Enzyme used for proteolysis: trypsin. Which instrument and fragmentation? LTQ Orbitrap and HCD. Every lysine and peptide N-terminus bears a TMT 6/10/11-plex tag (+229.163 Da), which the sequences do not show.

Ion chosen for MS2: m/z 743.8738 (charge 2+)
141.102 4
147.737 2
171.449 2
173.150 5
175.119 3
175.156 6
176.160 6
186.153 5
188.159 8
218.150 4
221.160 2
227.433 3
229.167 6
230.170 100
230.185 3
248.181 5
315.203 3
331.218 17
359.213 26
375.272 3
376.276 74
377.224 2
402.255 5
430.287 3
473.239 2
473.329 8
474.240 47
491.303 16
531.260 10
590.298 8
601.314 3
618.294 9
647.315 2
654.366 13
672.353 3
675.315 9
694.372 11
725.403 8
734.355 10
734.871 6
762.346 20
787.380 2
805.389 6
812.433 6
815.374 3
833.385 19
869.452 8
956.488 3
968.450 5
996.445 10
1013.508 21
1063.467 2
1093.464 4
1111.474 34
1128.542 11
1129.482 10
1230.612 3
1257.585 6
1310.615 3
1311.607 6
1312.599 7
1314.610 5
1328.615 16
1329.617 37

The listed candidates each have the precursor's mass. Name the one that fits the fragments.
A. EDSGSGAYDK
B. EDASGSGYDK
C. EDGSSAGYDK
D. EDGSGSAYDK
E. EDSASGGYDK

Answer: D (EDGSGSAYDK). The b and y ion matches total 14 for A, 10 for B, 14 for C, 18 for D and 10 for E.

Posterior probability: 0.99
Peak identities:
  376.276 y1
  491.303 y2
  654.366 y3
  725.403 y4
  812.433 y5
  869.452 y6
  956.488 y7
  1013.508 y8
  1128.542 y9
  359.213 b1
  474.240 b2
  531.260 b3
  618.294 b4
  675.315 b5
  762.346 b6
  833.385 b7
  996.445 b8
  1111.474 b9
  815.374 b7-H2O
  1093.464 b9-H2O
  331.218 a1
  590.298 a4
  734.355 a6
  805.389 a7
  968.450 a8
  734.871 precursor-H2O²⁺
  230.170 intact tag